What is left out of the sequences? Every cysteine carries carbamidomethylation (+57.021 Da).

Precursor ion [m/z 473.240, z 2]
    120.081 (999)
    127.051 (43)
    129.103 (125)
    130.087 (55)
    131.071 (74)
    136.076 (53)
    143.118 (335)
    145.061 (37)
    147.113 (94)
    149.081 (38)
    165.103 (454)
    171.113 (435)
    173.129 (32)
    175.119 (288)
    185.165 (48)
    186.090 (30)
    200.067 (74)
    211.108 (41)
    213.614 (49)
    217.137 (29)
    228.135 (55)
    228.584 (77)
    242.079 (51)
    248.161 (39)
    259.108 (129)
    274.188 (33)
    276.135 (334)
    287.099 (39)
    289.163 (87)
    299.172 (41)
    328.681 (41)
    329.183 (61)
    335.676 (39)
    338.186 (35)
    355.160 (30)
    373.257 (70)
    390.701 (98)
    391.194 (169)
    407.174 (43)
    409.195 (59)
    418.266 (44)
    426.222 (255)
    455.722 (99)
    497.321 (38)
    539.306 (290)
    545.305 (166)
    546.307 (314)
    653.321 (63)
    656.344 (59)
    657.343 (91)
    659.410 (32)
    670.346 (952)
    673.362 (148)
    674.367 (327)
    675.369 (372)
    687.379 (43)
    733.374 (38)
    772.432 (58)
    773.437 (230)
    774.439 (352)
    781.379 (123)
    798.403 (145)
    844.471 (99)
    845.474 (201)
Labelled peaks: y1 +R = 175.119; y2 +N = 289.163; y3 +H = 426.222; y4 +L = 539.306; y5 +M = 670.346; y5++ = 335.676; y6 +Q = 798.403; b2 +FQ = 276.135; b3 +M = 407.174; y3-NH3 = 409.195; y5-NH3 = 653.321; y6-NH3 = 781.379; y6-NH3++ = 391.194; b2-NH3 = 259.108; immonium F = 120.081
Top hit: FQMLHNR, 0.99
Modifications: none | Matched intensity: 42% | Backbone bonds with an ion: 6 of 6 | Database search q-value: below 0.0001 | Source protein: Centrosomal protein of 135 kDa (CEP135, Q66GS9) | Residues: 883-889 | Species: Homo sapiens | Measured neutral mass: 944.465 Da
Further peaks fit a co-eluting peptide: VAVQGDVVR [z=2] - b2 = 171.113; y2 = 274.188; y3 = 373.257; y5 = 545.305; y6 = 673.362; y7 = 772.432

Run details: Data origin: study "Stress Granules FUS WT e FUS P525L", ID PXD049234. Derived from Homo sapiens. Experimental condition: material: stress granule immunoprecipitate; genotype: FUS P525L; treatment: anti-GFP pull-down (GFP-G3BP1); stress: sodium arsenite 0.5 mM. Proteins were proteolysed with trypsin. The spectra come from Orbitrap Exploris 480, and fragmentation was by HCD.